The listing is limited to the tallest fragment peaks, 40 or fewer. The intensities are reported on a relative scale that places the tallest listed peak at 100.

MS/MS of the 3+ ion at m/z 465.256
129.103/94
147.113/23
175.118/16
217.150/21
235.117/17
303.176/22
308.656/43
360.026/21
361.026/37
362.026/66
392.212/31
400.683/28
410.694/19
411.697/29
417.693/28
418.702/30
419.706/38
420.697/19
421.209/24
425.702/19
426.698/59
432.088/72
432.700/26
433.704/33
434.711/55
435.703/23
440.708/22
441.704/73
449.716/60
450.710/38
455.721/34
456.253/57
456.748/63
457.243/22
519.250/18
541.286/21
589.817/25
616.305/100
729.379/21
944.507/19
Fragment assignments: 175.118: y1; 303.176: y2; 519.250: y4; 616.305: y5; 308.656: y5++; 729.379: y6; 944.507: y8; 541.286: y9++; 589.817: y10++
First choice: KSPHSKLPSEQR, confident
Mods: none
Elemental formula: C59H100N20O19
Calculated monoisotopic mass: 1392.7474 Da
Bonds covered: 8 of 11
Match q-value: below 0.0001
Protein: Serine/threonine-protein kinase A-Raf (Araf, P04627)
Residues: 266-277
Protein's organism: Mus musculus
Precursor neutral mass: 1392.746 Da

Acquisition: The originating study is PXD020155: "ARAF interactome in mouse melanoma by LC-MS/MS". The biological material was derived from Mus musculus. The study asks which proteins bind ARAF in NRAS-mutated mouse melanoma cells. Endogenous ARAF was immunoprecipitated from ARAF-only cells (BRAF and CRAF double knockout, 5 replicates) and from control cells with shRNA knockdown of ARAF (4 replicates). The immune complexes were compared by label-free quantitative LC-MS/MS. Experimental condition: strain: NRAS-mutated mouse melanoma cells; material: cultured melanoma cells; medium: HAM F-12 with 10% fetal bovine serum; extract: anti-ARAF immunoprecipitation, on-bead tryptic digest. The proteins had been digested by trypsin. Note that the data were acquired on Q Exactive HF-X with HCD fragmentation.